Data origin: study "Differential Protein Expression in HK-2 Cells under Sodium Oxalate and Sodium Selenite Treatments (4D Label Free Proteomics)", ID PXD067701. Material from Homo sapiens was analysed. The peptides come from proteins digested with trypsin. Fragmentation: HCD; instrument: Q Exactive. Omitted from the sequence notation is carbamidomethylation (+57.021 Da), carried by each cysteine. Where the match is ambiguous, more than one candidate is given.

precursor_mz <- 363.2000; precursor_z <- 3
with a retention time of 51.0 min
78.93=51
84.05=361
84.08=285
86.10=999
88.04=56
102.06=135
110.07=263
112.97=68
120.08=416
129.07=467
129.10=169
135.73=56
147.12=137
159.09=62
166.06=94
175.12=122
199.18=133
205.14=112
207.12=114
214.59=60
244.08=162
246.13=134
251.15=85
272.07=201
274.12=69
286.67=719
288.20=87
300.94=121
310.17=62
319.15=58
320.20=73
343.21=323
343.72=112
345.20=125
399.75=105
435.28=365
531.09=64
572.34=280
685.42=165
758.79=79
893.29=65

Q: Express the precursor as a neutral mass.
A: The neutral mass is 1086.578 Da, from (m/z − 1.00728) × 3.

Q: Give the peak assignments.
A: 84.05: imm. E-H2O; 86.10: imm. L/I; 102.06: a1; 110.07: imm. H; 120.08: imm. F; 175.12: y1; 251.15: int LH; 272.07: b2-H2O; 286.67: y4++; 288.20: y2; 343.21: y5++; 399.75: y6++; 435.28: y3; 572.34: y4; 685.42: y5

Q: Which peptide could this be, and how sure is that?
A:
  ECILHFLR, 99%